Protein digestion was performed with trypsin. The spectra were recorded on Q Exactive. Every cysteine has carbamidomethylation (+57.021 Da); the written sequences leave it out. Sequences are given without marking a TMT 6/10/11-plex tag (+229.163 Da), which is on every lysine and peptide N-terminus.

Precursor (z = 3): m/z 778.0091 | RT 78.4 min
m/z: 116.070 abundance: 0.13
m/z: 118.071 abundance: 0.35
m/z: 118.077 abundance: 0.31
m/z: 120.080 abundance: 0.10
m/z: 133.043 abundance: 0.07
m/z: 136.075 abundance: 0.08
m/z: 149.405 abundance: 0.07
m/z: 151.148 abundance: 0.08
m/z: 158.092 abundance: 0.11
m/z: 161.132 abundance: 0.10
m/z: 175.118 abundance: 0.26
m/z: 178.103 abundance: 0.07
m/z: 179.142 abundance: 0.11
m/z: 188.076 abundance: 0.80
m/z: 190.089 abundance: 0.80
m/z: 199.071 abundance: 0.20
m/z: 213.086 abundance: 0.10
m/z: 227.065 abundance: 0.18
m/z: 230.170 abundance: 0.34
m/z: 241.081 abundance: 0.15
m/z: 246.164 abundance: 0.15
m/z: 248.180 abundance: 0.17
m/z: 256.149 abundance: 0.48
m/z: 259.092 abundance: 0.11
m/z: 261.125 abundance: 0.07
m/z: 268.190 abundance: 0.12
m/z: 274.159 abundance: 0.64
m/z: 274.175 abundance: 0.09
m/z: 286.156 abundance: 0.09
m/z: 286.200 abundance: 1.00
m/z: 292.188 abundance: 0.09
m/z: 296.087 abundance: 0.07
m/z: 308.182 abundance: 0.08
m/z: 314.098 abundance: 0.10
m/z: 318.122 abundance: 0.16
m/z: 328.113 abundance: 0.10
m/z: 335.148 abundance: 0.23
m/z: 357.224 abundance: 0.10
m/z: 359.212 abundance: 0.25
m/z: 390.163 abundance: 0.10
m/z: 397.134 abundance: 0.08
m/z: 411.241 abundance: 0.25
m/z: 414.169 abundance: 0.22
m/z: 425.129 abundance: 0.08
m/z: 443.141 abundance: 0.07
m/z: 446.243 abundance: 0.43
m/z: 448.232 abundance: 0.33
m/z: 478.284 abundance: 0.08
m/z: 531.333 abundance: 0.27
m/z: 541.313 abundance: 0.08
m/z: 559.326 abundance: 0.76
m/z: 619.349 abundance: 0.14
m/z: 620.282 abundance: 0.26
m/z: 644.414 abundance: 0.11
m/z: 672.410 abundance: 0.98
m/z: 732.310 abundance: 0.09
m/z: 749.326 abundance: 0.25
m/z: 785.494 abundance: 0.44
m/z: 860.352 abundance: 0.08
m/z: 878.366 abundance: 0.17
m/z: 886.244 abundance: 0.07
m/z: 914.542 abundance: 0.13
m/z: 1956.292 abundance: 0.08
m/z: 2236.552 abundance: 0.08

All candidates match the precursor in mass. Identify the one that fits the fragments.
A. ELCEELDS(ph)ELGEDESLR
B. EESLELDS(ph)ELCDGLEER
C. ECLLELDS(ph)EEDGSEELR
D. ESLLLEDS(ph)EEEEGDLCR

The peptide is ESLLLEDS(ph)EEEEGDLCR (D). Matched b and y ions: 2 for A, 3 for B, 2 for C and 12 for D.

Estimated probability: 99%
Ions assigned: {"imm(C(cam))": 133.043, "y1-NH3": 158.092, "y1": 175.118, "cleaved tag": 230.170, "y2-NH3": 318.122, "y2": 335.148, "b1": 359.212, "b2": 446.243, "y3": 448.232, "a3": 531.333, "b3-H2O": 541.313, "b3": 559.326, "y5": 620.282, "a4": 644.414, "b4": 672.410, "y6": 749.326, "b5": 785.494, "y7-H2O": 860.352, "y7": 878.366, "b6": 914.542}